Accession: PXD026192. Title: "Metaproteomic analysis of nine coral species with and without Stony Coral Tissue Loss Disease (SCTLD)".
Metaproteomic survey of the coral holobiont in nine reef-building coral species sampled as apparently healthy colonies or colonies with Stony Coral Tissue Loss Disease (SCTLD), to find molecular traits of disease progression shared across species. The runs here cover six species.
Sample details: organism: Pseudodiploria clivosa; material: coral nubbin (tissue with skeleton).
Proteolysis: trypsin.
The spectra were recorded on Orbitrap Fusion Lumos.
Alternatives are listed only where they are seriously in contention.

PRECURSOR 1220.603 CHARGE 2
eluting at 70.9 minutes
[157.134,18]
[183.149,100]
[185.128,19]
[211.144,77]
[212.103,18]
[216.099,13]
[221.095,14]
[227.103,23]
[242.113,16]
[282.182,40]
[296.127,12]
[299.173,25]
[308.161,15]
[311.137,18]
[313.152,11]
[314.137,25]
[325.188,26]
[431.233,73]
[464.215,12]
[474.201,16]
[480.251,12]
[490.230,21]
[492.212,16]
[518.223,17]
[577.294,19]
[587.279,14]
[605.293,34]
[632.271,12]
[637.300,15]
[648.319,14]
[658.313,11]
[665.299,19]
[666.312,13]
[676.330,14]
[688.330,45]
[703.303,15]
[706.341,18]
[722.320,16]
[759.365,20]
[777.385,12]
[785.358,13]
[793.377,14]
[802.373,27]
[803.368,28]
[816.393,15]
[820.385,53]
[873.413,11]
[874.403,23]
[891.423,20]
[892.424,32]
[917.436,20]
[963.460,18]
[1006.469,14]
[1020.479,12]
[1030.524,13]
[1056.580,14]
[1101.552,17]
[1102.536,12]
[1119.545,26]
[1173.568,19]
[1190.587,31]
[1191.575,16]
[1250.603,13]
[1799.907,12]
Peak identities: [(221.095, "y(2)"), (431.233, "y(4)"), (1250.603, "y(12)"), (185.128, "b(2)"), (299.173, "b(3)"), (816.393, "b(8)"), (963.460, "b(9)"), (1020.479, "b(10)"), (1119.545, "b(11)"), (1190.587, "b(12)"), (1101.552, "b(11)-H2O"), (1173.568, "b(12)-NH3"), (157.134, "a(2)"), (242.113, "PGS internal"), (282.182, "PIA internal"), (296.127, "PES-H2O internal"), (313.152, "TNP internal"), (314.137, "PES internal"), (325.188, "INP internal"), (492.212, "PGSSY internal"), (518.223, "PESGF internal"), (605.293, "PGSSYL internal"), (665.299, "PESGFF internal")]
Possible sequences:
#1 AINPESGFFGVAPGSSYLTNPIAM | 0.90
PTMs: none; Bonds covered: 9 of 23; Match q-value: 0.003; Observed mass: 2439.191 Da